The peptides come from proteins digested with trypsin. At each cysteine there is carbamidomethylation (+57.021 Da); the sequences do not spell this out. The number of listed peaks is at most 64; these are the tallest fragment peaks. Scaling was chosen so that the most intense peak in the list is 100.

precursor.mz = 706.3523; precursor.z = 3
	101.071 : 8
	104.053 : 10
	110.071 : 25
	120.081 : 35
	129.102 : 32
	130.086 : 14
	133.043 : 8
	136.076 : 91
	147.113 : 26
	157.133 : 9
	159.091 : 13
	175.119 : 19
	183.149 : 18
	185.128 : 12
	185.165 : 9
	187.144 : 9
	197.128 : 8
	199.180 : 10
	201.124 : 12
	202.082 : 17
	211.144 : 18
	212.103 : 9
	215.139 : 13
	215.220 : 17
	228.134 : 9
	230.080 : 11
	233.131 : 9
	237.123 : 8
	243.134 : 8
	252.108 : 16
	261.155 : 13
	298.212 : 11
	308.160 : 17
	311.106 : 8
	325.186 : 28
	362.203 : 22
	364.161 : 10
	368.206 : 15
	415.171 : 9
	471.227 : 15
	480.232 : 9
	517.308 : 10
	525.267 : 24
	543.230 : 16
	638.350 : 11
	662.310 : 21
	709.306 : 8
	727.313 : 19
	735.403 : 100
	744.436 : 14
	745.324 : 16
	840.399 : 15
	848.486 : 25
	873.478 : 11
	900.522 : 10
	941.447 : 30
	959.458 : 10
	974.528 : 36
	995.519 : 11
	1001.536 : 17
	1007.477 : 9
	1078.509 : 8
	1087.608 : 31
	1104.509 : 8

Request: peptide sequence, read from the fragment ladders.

Precursor m/z = 706.3523, charge = 3+, neutral mass = 2116.035 Da.

y series, read from the C-terminus, beginning at water plus a proton (19.018):
y1 147.113: +128.095 = K
y ion 261.155: +114.042 = a mass that would fit N, or G + G
y ion 362.203: +101.048 = T
y ion 525.267: +163.064 = Y
y ion 638.350: +113.083 = L/I
y ion 735.403: +97.053 = P
y ion 848.486: +113.083 = L/I
y ion 995.519: +147.033 = M(+15.99)
MH+ minus the last y ion: 1121.52 = an open gap

b ladder (N-terminus first), start = proton (1.007):
b2 252.108: +251.101 = tentatively H + N, order unknown
b3 415.171: +163.063 = Y
b4 543.230: +128.059 = Q
b6 745.324: +202.094 = tentatively A + M, or T + T, order unknown
b8 959.458: +214.134 = tentatively L/I + T, order unknown

b 959.458 plus y 995.519 differs from the neutral mass plus two protons by 163.07 = Y

These steps get as far as [251.101]YQ[202.094][214.134]YM(ox)LPLYT[114.042]K, leaving the gaps open. L stands for leucine or isoleucine, which have the same mass.

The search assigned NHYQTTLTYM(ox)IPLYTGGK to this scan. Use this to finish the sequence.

Gap 251.101 -> NH (251.102)
Gap 202.094 -> TT (202.095)
Gap 214.134 -> LT (214.132)
Gap 114.042 -> GG (114.043)
Calculated mass 2116.030 Da; observed 2116.035 Da.

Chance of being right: 0.99
Labelled peaks:
| m/z | ion |
|---|---|
| 147.11 | y1 |
| 261.16 | y3 |
| 362.20 | y4 |
| 525.27 | y5 |
| 638.35 | y6 |
| 735.40 | y7 |
| 368.21 | y7²⁺ |
| 848.49 | y8 |
| 995.52 | y9 |
| 252.11 | b2 |
| 415.17 | b3 |
| 543.23 | b4 |
| 745.32 | b6 |
| 959.46 | b8 |
| 480.23 | b8²⁺ |
| 129.10 | y1-H2O |
| 130.09 | y1-NH3 |
| 727.31 | b6-H2O |
| 364.16 | b6-H2O²⁺ |
| 840.40 | b7-H2O |
| 941.45 | b8-H2O |
| 471.23 | b8-H2O²⁺ |
| 1104.51 | b9-H2O |
| 183.15 | IP-CO internal |
| 187.14 | TL-CO internal |
| 197.13 | TL-H2O internal |
| 211.14 | IP internal |
| 215.14 | TL internal |
| 311.11 | YM(ox) internal |
| 101.07 | immonium Q |
| 104.05 | immonium M |
| 110.07 | immonium H |
| 136.08 | immonium Y |
Apparently also in the isolation window: NPILTENITGLAR (2+, m/z 706.40): y1 175.12, b2 212.10, b3 325.19, y5 517.31, y7 744.44, y8 873.48, y9 974.53, y10 1087.61